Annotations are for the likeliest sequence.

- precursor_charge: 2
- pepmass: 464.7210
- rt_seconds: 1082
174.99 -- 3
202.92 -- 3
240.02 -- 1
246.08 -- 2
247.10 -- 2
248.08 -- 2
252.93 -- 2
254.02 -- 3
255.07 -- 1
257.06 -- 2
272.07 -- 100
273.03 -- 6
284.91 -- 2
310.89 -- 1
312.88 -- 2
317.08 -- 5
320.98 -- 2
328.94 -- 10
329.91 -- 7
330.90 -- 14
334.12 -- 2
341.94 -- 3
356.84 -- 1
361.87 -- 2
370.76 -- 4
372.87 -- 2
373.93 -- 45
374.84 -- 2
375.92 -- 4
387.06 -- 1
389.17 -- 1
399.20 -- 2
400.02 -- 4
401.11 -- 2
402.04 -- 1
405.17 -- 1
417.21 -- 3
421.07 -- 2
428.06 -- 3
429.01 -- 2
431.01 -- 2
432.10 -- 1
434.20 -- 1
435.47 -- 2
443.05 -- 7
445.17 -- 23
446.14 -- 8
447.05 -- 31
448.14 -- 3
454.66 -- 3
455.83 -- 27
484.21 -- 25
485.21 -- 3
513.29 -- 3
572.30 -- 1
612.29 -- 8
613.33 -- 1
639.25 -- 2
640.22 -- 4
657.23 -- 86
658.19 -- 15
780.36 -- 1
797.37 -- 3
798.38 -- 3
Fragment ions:
174.99  y1+ +R
272.07  y2+ +P
484.21  y4+ +PD
612.29  y5+ +Q
370.76  y6++ +Q
797.37  y7+ +G
317.08  b3+ +MGQ
445.17  b4+ +Q
657.23  b6+ +PD
428.06  b4-NH3+
640.22  b6-NH3+
417.21  a4+
455.83  precursor-H2O++
446.14  b4+ M+1
485.21  y4+ M+1
613.33  y5+ M+1
658.19  b6+ M+1
Suggested sequence: MGQQPDPR
How sure: high
Modifications: none
Formula: C37H61N13O13S
Theoretical neutral mass: 927.4233 Da
Mass error: +4.5 ppm
Backbone bonds with an ion: 6 of 7
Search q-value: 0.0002
Protein: VWA domain-containing protein (BAE27_01535, A0A1E7YVA6)
Position in protein: 574-581
Taxon: Acidithiobacillus caldus

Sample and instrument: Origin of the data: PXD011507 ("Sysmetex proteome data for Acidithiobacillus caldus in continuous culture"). Organism(s): Acidithiobacillus caldus. Reference proteome of the acidophilic sulfur-oxidising bacterium Acidithiobacillus caldus grown axenically in continuous culture, part of a biomining project studying planktonic and biofilm cells of single and mixed acidophile cultures on chalcopyrite. Acetone-precipitated proteins dissolved in urea/thiourea, reduced with DTT, alkylated with iodoacetamide, digested with LysC then trypsin, desalted on STAGE tips; nano-LC with a 180 min gradient, Orbitrap MS/MS, positive mode, data-dependent acquisition. Digestion protease: trypsin. The instrument in this experiment was LTQ Orbitrap Elite; ions were fragmented by CID. Fragment m/z values are accurate only to about 0.5.